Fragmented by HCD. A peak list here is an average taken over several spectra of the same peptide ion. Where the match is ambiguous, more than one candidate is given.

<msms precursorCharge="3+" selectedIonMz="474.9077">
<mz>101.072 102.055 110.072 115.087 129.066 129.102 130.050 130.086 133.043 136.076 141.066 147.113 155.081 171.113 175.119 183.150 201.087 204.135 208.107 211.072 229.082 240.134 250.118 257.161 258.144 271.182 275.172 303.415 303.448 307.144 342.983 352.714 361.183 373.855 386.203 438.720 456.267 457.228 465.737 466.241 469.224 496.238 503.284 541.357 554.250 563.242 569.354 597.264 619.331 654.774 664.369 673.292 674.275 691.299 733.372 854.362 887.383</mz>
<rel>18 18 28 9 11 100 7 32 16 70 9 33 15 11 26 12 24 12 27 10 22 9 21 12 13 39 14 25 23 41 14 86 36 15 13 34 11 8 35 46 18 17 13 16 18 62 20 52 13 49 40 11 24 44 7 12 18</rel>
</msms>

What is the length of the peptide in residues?
It has 12 residues.

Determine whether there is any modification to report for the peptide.
None.

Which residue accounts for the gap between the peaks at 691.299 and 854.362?
Spacing 163.063 -> tyrosine (Y), residue mass 163.063.

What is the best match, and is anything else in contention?
KRGNIYQSDGER
Estimated confidence: confident
Alternatives: none found

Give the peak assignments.
immonium Y (136.076) | y5 (563.242) | y6 (691.299) | y3 (361.183) | b8-NH3^2 (465.737) | y1 (175.119) | y6-NH3 (674.275) | b5 (569.354) | immonium E (102.055) | immonium Q (101.072) | a5 (541.357) | y7 (854.362) | y6-H2O (673.292) | b4 (456.267)

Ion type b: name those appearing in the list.
b4 and b5.

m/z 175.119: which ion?
Assignment for m/z 175.119: y1, i.e. the last residue (R), charge 1+.

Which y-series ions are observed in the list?
y1, y3, y5, y6 and y7.